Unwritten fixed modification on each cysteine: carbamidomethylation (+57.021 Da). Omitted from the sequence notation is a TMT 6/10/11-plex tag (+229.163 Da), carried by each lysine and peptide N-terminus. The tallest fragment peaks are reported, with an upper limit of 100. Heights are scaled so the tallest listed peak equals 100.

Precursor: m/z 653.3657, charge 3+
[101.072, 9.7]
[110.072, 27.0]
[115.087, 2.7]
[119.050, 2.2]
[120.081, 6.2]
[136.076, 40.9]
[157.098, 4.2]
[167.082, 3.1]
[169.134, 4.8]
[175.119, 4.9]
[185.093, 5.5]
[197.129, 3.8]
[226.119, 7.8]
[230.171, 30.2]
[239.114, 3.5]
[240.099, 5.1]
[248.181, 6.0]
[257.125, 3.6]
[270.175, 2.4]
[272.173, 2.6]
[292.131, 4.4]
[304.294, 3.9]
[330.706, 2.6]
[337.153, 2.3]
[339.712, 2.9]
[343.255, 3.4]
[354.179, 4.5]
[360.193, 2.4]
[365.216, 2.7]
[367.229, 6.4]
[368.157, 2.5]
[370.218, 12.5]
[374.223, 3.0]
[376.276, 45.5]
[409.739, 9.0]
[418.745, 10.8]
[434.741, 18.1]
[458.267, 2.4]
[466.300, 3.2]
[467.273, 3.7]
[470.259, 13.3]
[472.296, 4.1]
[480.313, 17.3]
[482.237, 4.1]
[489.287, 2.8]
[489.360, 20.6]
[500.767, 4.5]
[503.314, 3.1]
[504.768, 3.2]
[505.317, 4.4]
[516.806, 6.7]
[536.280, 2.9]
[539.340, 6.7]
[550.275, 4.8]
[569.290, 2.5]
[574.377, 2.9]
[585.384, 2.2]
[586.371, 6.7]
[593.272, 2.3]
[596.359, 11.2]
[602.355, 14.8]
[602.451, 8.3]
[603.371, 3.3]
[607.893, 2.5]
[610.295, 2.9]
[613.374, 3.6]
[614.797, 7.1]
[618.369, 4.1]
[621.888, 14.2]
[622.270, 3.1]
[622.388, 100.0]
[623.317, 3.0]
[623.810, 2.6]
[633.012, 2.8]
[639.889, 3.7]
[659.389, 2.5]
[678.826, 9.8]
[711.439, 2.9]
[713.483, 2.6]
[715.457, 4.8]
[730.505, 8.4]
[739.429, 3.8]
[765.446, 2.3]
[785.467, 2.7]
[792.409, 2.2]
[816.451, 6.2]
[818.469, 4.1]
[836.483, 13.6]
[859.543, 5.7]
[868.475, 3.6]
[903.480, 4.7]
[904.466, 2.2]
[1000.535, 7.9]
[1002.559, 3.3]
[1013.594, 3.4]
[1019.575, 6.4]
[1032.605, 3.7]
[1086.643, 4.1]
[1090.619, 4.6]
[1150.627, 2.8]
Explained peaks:
101.072 imm(Q)
110.072 imm(H)
230.171 intact tag
370.218 b5^2
376.276 y1
434.741 b6^2
470.259 b7^2
489.287 b3
489.360 y2
550.275 b8^2
614.797 b9^2
678.826 b10^2
711.439 a5
713.483 y4-NH3
730.505 y4
739.429 b5
859.543 y5
868.475 b6
1002.559 y6-NH3
1019.575 y6
1090.619 y7
Match: TGTLHEACEQLLK (confidence 99%)
PTMs: only the fixed ones
Molecular formula: C79[13C]8H146N20[15N]2O26S
Calculated monoisotopic mass: 1957.0708 Da
Observed mass: 1957.075 Da
Order not fixed by the main ion series: T1-T3, L4-H5

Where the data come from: Taxonomy: Rattus norvegicus. Experimental condition: material: adenohypophysis; multiplexed conditions: negative control and GnRH (gonadorelin) treated. The protease here was trypsin. Instrument used: Q Exactive HF. Fragmentation used: HCD.